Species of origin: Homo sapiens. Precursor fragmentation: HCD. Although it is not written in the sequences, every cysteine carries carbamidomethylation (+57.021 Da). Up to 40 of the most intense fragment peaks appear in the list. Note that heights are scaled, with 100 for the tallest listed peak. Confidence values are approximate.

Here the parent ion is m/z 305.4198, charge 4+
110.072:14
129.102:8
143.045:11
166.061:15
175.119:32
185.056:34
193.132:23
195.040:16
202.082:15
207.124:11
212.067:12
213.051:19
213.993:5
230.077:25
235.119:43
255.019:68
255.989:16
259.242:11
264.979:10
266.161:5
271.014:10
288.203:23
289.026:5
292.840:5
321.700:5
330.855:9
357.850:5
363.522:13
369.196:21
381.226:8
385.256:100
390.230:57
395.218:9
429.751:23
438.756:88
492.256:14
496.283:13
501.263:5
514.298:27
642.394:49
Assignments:
175.12	y1 +R
288.20	y2 +I
385.26	y3 +P
193.13	y3++
514.30	y4 +E
642.39	y5 +K
321.70	y5++
390.23	y6++ +H
438.76	y7++ +P
292.84	y7+++
330.86	y8+++ +N
369.20	y9+++ +D
496.28	y4-H2O
381.23	y6-H2O++
429.75	y7-H2O++
202.08	internal-DN-CO
207.12	internal-PH-CO
230.08	internal-DN
235.12	internal-PH
266.16	internal-HK
492.26	internal-PHKE
110.07	Imm-H
Best match: LDNPHKEPIR
How sure: 99%
Elemental formula: C53H87N17O16 | Theoretical neutral mass: 1217.6517 Da | From protein: ADP-ribosylation factor-binding protein GGA2 (GGA2, Q9UJY4) | Position in protein: 572-581 | Taxon: Homo sapiens | Precursor neutral mass: 1217.650 Da